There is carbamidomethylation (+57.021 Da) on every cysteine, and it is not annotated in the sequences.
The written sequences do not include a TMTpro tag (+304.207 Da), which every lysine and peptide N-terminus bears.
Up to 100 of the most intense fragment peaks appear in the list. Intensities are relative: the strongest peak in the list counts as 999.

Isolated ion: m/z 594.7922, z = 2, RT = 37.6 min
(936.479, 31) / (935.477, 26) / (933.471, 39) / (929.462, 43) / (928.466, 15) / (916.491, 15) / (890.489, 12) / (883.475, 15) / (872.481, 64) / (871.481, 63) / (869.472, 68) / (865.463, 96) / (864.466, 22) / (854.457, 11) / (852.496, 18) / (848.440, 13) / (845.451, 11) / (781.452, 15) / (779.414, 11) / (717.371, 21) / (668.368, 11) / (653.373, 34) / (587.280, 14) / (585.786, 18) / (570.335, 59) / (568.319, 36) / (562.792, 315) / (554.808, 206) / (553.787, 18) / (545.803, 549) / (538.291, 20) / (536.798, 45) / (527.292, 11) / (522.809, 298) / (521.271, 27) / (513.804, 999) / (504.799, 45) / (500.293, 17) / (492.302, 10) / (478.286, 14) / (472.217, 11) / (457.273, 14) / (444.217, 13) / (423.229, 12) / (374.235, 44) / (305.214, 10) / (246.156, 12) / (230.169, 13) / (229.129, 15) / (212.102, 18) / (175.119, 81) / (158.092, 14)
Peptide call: S[Phospho]M[Oxidation]PNLAR
Estimated confidence: confident
PTMs: phosphorylation on S1 and oxidation on M2
Chemical formula: C40[13C]7H83N12[15N]2O17PS
Error: +0.3 ppm
Matched intensity: 33%
Bond coverage: 4 of 6
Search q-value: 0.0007
Protein match: SLAIN motif-containing protein 1 (SLAIN1, Q8ND83)
Position in protein: 403-409
Species: Homo sapiens
Neutral mass: 1187.570 Da
Order not fixed by the main ion series: P3-L5
Fragment assignments: y1 at 175.119, y2 at 246.156, y5 at 570.335, y6 at 717.371, b1 at 472.217, y1-NH3 at 158.092, y2-NH3 at 229.129, y6-CH4SO at 653.373, b2-H3PO4 at 521.271, b5-H3PO4 at 845.451, b6-H3PO4 at 916.491, a1 at 444.217, p-H3PO4 2+ at 545.803, p-CH4SO 2+ at 562.792, p-H2O 2+ at 585.786, whole tag at 305.214

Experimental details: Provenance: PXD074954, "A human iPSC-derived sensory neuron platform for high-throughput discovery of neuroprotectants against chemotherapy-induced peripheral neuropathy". The sample was prepared from Homo sapiens. Sample details: run type: fraction series; extract: Fe-NTA phosphopeptide enrichment; fraction: 6. Digestion enzyme: trypsin. How were the spectra acquired? On Orbitrap Ascend, using HCD.